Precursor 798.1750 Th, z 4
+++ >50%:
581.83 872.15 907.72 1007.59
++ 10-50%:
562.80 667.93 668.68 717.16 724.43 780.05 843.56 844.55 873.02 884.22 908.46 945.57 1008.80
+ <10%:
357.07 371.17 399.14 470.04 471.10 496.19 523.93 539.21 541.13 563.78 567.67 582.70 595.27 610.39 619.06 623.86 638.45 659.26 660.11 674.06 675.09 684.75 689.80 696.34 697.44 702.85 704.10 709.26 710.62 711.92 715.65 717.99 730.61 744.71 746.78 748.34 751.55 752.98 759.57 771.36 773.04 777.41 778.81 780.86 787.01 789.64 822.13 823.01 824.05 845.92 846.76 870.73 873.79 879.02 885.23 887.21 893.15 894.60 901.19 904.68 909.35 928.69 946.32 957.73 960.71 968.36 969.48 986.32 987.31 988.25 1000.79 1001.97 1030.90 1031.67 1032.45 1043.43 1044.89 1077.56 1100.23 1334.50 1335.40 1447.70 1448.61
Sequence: VADALANAAGHLDDLPGALSALSDLHAH[+57.0215]KLR (prob. 30%) or VADALANAAGHLDDLPGALSALSDLH[+57.0215]AHKLR (prob. 25%) or VADALANAAGHLDDLPGALSALSD[+57.0215]LHAHKLR (prob. 10%) or VADALANAAGHLDDLPGALSALSDLHAHK[+57.0215]LR (prob. 10%)
The site of the modification is ambiguous.
Measured neutral mass: 3188.671 Da
Identified fragments (top candidate): 872.15 [y16++], 907.72 [y26+++], 1007.59 [y29+++], 581.83 [y16+++], 945.57 [y27+++], 724.43 [b15++], 667.93 [b14++], 884.22 [y25+++ or b19-H2O++], 845.92 [y24+++], 623.86 [y10++], 1447.70 [b15], 357.07 [b4], 1100.23 [y20++], 1334.50 [b14]

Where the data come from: Proteolysis: trypsin. Fragment ions were generated by CID. Fragment masses are of low resolution, good to about 0.5 m/z.